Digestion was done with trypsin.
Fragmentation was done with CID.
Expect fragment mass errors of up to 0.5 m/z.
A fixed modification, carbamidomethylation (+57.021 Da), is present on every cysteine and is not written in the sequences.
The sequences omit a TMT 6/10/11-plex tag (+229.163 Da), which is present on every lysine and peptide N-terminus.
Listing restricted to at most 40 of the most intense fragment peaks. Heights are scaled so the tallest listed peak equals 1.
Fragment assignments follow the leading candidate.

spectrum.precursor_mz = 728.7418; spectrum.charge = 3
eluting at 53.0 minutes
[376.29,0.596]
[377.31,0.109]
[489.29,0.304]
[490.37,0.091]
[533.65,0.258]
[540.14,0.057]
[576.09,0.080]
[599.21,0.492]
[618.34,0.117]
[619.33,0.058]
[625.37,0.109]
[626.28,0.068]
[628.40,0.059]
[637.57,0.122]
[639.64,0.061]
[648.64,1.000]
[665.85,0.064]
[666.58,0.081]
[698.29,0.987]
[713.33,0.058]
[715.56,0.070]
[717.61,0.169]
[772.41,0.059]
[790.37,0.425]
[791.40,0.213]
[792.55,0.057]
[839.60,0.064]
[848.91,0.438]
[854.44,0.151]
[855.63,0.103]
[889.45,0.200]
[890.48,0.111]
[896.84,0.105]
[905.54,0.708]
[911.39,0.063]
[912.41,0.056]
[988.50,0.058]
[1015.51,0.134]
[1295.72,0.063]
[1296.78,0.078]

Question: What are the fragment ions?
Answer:
- 376.29: y1+ +K
- 489.29: y2+ +L
- 618.34: y3+ +E
- 790.37: y5+ +GD
- 889.45: y6+ +V
- 988.50: y7+ +V
- 637.57: y10++ +PGM
- 665.85: y11++ +G
- 625.37: b5+
- 854.44: b7+ +TQ
- 911.39: b8+ +G
- 533.65: b10++ +PG
- 599.21: b11++ +M
- 1295.72: b12+ +V
- 648.64: b12++
- 698.29: b13++ +V
- 848.91: b16++ +GDE
- 772.41: y5-H2O+
- 628.40: y10-H2O++
- 717.61: b14-H2O++
- 839.60: b16-H2O++
- 377.31: y1+ isotope
- 490.37: y2+ isotope
- 619.33: y3+ isotope
- 791.40: y5+ isotope
- 855.63: b7+ isotope
- 890.48: y6+ isotope

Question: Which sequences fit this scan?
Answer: IGGPATQGPGMVVGDELK
Estimated confidence: 0.99

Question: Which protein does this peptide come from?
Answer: Protein transport protein Sec23A (SEC23A, Q15436), residues 290 to 307.

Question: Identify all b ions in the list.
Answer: b5, b7, b8, b10, b11, b12, b13 and b16.

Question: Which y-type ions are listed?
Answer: y1, y2, y3, y5, y6, y7, y10 and y11.